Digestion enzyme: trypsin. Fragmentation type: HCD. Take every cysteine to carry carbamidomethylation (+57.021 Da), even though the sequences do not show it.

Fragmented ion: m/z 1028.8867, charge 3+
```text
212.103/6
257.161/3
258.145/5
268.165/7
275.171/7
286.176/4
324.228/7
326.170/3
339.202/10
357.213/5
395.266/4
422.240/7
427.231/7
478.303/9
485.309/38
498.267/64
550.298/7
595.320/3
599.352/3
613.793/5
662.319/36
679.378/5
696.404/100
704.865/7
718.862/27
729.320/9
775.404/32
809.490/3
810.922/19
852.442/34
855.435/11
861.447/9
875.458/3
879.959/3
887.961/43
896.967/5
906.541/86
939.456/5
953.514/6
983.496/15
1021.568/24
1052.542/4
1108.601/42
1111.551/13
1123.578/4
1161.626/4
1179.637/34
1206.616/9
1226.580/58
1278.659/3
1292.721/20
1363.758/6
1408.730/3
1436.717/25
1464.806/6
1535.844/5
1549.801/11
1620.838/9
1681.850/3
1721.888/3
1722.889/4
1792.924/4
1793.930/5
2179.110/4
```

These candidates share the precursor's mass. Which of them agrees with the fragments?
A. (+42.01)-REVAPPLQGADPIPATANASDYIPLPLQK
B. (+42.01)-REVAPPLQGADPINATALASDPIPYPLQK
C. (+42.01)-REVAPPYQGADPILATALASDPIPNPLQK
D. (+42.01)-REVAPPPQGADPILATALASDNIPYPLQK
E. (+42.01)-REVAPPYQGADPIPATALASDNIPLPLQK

C, which is (+42.01)-REVAPPYQGADPILATALASDPIPNPLQK.

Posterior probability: 99%
Fragment annotation: y(2) = 275.171, y(4) = 485.309, y(5) = 599.352, y(6) = 696.404, y(7) = 809.490, y(8) = 906.541, y(9) = 1021.568, y(10) = 1108.601, y(11) = 1179.637, y(12) = 1292.721, y(13) = 1363.758, y(14) = 1464.806, y(15) = 1535.844, b(3) = 427.231, b(4) = 498.267, b(5) = 595.320, b(7) = 855.435, b(8) = 983.496, b(10) = 1111.551, b(11) = 1226.580, b(11)^2 = 613.793, b(12)^2 = 662.319, b(13) = 1436.717, b(13)^2 = 718.862, b(14) = 1549.801, b(14)^2 = 775.404, b(15) = 1620.838, b(15)^2 = 810.922, b(16) = 1721.888, b(16)^2 = 861.447, b(17) = 1792.924, b(17)^2 = 896.967, b(18)^2 = 953.514, b(21) = 2179.110, y(2)-18 = 257.161, y(2)-17 = 258.145, y(6)-17 = 679.378, y(11)-18 = 1161.626, b(16)-18^2 = 852.442, b(17)-18^2 = 887.961, a(13) = 1408.730, int PN = 212.103, int VAP = 268.165, int LAT = 286.176, int PIL = 324.228, int DPI = 326.170, int PLQ = 339.202, int LATA = 357.213, int PILA = 395.266, int PIPN = 422.240, int PNPLQ = 550.298, b(16)+i = 1722.889, b(17)+i = 1793.930